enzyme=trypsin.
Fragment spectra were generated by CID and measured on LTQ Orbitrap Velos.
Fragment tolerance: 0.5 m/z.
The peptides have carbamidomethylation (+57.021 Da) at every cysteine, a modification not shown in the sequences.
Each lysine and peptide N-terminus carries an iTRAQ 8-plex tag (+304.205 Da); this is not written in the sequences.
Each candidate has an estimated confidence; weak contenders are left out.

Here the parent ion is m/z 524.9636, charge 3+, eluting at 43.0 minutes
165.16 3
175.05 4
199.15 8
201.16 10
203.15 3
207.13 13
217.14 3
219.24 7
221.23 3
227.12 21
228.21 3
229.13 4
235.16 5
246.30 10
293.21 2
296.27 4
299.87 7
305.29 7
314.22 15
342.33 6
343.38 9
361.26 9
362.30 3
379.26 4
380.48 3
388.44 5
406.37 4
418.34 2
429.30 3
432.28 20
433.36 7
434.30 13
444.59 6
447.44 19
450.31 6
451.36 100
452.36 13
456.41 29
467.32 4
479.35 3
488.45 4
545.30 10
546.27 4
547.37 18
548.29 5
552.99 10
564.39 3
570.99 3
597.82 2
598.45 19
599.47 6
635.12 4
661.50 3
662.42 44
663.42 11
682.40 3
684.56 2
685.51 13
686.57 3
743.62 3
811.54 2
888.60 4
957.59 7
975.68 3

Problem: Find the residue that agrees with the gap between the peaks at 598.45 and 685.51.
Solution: Here the gap is 87.06, a match for serine (S) with its residue mass of 87.03.

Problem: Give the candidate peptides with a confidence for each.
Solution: EIDPESFK (99%)

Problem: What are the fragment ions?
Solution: y1 451.36; b3 662.42; y5++ 456.41; y2 598.45; y5-H2O++ 447.44; b2 547.37; y1 isotope 452.36; y3 685.51; b1 434.30; b3 isotope 663.42; b7-H2O++ 552.99; y3++ 343.38; y2 isotope 599.47; b2 isotope 548.29; a1 406.37; b5 888.60; y3 isotope 686.57; b6 975.68

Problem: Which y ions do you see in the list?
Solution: y1, y2, y3 and y5.

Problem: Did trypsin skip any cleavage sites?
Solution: None present.

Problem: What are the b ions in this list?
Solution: b1, b2, b3, b5 and b6.